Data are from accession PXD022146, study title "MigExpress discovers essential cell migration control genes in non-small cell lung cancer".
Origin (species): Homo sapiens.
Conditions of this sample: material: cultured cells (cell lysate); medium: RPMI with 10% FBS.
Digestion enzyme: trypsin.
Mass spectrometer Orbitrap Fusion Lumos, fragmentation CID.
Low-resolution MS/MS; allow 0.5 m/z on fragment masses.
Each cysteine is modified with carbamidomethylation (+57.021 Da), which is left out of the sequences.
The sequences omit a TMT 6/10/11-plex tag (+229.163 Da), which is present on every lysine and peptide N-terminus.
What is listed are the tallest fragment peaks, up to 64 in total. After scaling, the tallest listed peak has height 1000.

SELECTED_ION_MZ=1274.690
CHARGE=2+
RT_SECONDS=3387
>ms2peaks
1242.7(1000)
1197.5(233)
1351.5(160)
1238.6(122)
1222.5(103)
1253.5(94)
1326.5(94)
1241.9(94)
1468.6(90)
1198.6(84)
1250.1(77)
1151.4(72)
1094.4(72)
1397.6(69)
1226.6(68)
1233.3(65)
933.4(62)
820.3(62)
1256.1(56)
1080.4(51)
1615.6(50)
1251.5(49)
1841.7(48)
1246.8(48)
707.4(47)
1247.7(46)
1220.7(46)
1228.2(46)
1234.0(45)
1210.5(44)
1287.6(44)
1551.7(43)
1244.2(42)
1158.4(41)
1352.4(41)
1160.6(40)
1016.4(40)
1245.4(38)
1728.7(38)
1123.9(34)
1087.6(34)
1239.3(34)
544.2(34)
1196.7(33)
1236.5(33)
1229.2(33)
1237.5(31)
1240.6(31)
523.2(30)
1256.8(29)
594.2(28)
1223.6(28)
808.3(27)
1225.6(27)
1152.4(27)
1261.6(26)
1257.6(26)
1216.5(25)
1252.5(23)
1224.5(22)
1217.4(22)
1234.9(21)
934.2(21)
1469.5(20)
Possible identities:
  WQYLLM(+15.99)AAEPYETIAFK [very strong]
Calculated mass: 2547.3489 Da
Bonds covered: 11 of 16
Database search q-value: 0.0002
Protein match: Splicing factor 3A subunit 2 (SF3A2, Q15428)
Protein's organism: Homo sapiens
Order not fixed by the main ion series: W1-Q2, Y3-L4, P10-E12, F16-K17
Identified fragments: 1197.5 [y8], 1351.5 [b9], 1222.5 [b8], 1326.5 [y9], 1468.6 [y11], 1198.6 [y8 13C], 1151.4 [b7], 1397.6 [y10], 933.4 [b5], 820.3 [b4], 1080.4 [b6], 1615.6 [y12], 1841.7 [b13], 707.4 [y4], 1352.4 [b9 13C], 1728.7 [y13], 544.2 [b2], 523.2 [y2], 594.2 [y3], 1223.6 [b8 13C], 808.3 [y5], 1152.4 [b7 13C], 934.2 [b5 13C], 1469.5 [y11 13C]